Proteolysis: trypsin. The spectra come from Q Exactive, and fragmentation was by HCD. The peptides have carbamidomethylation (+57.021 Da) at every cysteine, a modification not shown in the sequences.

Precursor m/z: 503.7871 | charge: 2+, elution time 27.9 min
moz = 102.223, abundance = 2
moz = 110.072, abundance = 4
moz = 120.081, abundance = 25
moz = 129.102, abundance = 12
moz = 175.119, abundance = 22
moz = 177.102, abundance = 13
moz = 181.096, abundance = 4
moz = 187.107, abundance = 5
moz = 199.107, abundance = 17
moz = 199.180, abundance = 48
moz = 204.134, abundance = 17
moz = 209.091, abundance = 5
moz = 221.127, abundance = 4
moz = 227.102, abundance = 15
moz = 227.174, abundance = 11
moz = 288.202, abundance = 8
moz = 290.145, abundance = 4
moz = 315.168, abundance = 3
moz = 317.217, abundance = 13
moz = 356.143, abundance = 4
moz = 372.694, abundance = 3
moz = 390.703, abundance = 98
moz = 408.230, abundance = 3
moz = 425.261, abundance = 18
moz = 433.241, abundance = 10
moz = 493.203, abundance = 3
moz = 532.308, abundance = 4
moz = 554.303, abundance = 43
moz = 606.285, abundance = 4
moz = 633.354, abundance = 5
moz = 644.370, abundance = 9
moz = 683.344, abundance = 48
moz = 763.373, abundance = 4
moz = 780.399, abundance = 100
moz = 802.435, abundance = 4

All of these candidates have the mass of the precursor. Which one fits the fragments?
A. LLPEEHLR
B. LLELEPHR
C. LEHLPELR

Candidate A: LLPEEHLR. Matched b and y ions: 8 for A, 4 for B and 2 for C.

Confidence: 0.99
Peak annotations: y6 (780.399) | y6++ (390.703) | a2 (199.180) | y5 (683.344) | y4 (554.303) | y1 (175.119) | y3 (425.261) | int. PE-CO (199.107) | int. PE (227.102) | b2 (227.174) | y2 (288.202) | int. PE-H2O (209.091) | int. PEEHL (606.285) | y6-NH3 (763.373) | int. PEE (356.143) | H immonium (110.072) | int. PEEH (493.203) | y3-NH3 (408.230)